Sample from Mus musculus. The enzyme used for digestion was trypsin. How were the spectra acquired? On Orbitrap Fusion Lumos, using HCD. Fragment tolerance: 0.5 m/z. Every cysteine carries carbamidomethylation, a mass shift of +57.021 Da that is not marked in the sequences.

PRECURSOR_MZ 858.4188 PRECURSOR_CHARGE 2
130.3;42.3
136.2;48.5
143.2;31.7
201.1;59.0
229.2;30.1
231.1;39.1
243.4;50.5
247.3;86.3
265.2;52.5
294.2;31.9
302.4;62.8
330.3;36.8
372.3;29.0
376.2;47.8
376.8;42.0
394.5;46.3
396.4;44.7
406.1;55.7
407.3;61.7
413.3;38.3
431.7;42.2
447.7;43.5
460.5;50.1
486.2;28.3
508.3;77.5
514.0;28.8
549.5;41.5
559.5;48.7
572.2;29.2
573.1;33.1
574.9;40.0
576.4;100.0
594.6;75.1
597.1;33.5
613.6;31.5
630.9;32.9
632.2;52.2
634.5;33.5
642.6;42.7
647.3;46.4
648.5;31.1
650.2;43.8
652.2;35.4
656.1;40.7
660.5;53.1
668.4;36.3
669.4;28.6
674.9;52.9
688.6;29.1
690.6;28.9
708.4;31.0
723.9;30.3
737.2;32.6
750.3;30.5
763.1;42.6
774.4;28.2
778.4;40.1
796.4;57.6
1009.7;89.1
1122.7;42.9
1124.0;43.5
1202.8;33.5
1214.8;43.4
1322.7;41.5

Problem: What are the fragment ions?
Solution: 247.3: b2-H2O | 265.2: b2 | 376.2: b3-H2O | 407.3: y3 | 508.3: y4 | 576.4: b5-H2O | 778.4: b7 | 796.4: y6 | 1009.7: y9 | 1122.7: y10 | 1322.7: y12

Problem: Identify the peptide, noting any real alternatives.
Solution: YTEAEIAAACQTFLK 99%

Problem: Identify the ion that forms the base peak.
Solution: Ion b5-H2O is the peak at m/z 576.4: the first 5 residues (YTEAE), charge 1+ after loss of water.